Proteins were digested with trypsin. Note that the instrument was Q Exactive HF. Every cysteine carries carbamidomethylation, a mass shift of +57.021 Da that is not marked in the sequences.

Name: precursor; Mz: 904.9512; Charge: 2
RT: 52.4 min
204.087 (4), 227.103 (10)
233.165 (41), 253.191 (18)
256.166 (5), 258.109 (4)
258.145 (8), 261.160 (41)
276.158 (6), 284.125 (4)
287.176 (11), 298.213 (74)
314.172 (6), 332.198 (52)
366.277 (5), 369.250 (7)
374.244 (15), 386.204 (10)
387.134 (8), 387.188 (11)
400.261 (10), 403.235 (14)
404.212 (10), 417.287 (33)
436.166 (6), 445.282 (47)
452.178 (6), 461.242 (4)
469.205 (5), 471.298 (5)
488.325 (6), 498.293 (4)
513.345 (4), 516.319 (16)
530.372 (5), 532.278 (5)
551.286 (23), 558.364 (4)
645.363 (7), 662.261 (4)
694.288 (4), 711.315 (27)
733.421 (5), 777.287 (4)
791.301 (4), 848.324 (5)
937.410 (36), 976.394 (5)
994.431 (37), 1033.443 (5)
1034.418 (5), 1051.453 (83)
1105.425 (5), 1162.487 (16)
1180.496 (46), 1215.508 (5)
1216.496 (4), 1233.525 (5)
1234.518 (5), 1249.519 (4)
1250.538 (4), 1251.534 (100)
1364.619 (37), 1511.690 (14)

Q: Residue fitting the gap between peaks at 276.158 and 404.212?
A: Gap 128.054: glutamine (Q), residue mass 128.059.

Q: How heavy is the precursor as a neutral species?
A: 1807.888 Da [(m/z − 1.00728) × 2].

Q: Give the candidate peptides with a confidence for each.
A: IALFIAEGGPECFQEK (99%)

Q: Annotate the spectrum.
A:
m/z 227.103: internal-PE
m/z 233.165: internal-LF-CO
m/z 258.109: internal-QE
m/z 258.145: y2-H2O
m/z 261.160: internal-LF
m/z 276.158: y2
m/z 284.125: internal-GPE
m/z 298.213: b3
m/z 314.172: internal-IAE
m/z 332.198: internal-ALF
m/z 374.244: internal-LFI
m/z 386.204: y3-H2O
m/z 387.134: internal-PEC
m/z 387.188: y3-NH3
m/z 404.212: y3
m/z 417.287: a4
m/z 436.166: internal-CFQ
m/z 445.282: b4
m/z 461.242: internal-FIAE
m/z 530.372: a5
m/z 551.286: y4
m/z 558.364: b5
m/z 662.261: internal-PECFQ
m/z 694.288: y5-NH3
m/z 711.315: y5
m/z 791.301: internal-PECFQE
m/z 937.410: y7
m/z 994.431: y8
m/z 1033.443: y9-H2O
m/z 1034.418: y9-NH3
m/z 1051.453: y9
m/z 1162.487: y10-H2O
m/z 1180.496: y10
m/z 1233.525: y11-H2O
m/z 1234.518: y11-NH3
m/z 1251.534: y11
m/z 1364.619: y12
m/z 1511.690: y13

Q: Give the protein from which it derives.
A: 27 kDa hemolymph protein (P83632), residues 144 to 159 (other genes whose proteins hold it: 1).